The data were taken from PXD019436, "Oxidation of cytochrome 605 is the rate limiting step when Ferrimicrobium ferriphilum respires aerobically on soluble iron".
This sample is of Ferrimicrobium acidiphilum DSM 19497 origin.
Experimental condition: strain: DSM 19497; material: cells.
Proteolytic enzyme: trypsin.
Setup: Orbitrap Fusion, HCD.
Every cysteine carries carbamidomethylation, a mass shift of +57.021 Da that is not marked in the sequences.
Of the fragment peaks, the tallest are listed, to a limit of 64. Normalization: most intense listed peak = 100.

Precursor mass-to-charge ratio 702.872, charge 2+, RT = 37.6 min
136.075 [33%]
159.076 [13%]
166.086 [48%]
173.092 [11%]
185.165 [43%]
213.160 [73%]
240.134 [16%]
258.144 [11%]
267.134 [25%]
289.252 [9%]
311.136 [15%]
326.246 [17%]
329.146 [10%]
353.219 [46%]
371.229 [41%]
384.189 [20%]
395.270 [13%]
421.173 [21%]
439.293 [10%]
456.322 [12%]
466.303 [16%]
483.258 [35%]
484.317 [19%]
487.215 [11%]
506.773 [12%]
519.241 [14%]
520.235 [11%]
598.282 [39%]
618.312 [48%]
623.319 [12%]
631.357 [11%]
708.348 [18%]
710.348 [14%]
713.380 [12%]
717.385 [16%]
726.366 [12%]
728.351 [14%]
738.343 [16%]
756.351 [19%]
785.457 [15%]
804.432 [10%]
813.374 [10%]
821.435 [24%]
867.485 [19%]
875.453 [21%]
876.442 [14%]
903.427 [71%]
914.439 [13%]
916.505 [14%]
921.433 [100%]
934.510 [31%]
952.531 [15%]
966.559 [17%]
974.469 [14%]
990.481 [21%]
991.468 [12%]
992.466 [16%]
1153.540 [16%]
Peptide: VLISAPATNVDGTF
Reliability: confident, 99%
Modified residues: none; Explained intensity: 52%; Specificity: one end was not made by the enzyme; Order taken from the database: V1-L2, P6-N9, D11-G12
What each peak is: y1+ at 166.086, y2+ at 267.134, y9+ at 921.433, y10+ at 992.466, b2+ at 213.160, b3+ at 326.246, b5+ at 484.317, b9+ at 867.485, b10+ at 966.559, y4-H2O+ at 421.173, y5-H2O+ at 520.235, y9-H2O+ at 903.427, y10-H2O+ at 974.469, b4-H2O+ at 395.270, b5-H2O+ at 466.303, a2+ at 185.165, SA internal at 159.076, AT internal at 173.092, APA internal at 240.134, NVD internal at 329.146, PATN internal at 384.189, PATNV internal at 483.258, PATNVD internal at 598.282